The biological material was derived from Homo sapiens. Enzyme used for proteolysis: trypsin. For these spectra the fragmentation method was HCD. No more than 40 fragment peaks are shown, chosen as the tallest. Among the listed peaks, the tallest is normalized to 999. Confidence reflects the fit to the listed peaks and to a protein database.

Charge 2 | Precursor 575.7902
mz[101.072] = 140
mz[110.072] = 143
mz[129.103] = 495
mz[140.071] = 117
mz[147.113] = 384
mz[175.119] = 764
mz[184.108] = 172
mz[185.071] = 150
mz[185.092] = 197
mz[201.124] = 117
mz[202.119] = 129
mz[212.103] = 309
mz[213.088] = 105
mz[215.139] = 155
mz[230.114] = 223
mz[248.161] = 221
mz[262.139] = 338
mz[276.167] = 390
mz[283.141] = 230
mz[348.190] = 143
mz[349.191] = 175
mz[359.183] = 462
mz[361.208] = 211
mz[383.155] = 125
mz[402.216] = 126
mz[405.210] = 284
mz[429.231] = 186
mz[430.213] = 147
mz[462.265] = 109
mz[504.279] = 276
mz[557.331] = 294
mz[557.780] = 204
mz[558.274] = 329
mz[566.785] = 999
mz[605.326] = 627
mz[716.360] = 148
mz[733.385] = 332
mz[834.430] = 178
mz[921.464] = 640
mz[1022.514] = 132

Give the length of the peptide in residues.
Number of residues: 10.

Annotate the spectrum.
175.119: y1+ +R, 276.167: y2+ +T, 405.210: y3+ +E, 504.279: y4+ +V, 605.326: y5+ +T, 733.385: y6+ +Q, 834.430: y7+ +T, 921.464: y8+ +S, 1022.514: y9+ +T, 230.114: b2+ +QT, 716.360: y6-NH3+, 212.103: b2-H2O+, 213.088: b2-NH3+, 101.072: a1+, 202.119: a2+, 566.785: prec-H2O++, 201.124: internal TV

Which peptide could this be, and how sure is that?
1) QTSTQTVETR, secure